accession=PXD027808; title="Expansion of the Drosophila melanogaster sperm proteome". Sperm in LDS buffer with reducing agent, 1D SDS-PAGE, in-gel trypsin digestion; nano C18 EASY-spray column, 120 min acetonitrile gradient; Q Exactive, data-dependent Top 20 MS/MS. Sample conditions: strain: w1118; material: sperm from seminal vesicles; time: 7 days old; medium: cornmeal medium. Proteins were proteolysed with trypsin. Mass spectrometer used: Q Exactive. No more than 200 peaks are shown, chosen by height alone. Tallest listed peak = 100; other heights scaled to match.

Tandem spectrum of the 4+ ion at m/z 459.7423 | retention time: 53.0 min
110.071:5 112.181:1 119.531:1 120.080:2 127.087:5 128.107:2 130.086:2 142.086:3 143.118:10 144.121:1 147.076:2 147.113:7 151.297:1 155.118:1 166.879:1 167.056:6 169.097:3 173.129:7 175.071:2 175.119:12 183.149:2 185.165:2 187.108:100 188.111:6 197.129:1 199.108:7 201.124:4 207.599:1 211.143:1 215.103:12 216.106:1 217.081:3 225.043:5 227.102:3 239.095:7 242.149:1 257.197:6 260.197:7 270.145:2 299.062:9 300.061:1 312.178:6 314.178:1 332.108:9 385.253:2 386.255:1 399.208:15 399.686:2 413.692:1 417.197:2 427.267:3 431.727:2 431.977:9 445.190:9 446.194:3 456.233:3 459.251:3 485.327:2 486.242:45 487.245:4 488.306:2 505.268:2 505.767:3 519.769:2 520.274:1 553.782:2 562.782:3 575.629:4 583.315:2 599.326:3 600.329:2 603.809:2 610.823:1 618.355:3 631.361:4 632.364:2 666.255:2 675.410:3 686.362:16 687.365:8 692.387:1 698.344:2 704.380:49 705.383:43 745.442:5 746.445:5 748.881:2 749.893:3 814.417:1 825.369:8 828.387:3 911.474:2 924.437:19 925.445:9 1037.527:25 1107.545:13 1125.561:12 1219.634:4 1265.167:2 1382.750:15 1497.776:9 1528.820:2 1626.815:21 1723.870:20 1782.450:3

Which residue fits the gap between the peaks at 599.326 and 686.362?
Observed 87.036, residue mass 87.032, matched to serine (S).

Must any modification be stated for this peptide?
No.

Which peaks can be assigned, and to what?
175.119 y(1) | 312.178 y(2) | 399.208 y(3) | 486.242 y(4) | 599.326 y(5) | 686.362 y(6) | 211.143 b(2) | 1037.527 b(9) | 505.767 y(9)-NH3(2+) | 1219.634 b(11)-H2O | 183.149 a(2) | 110.071 Imm-H | 487.245 y(4)+i | 600.329 y(5)+i | 687.365 y(6)+i

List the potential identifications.
LPEDTRPEVISISSHR
Reliability: strong

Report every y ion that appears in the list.
y1, y2, y3, y4, y5 and y6.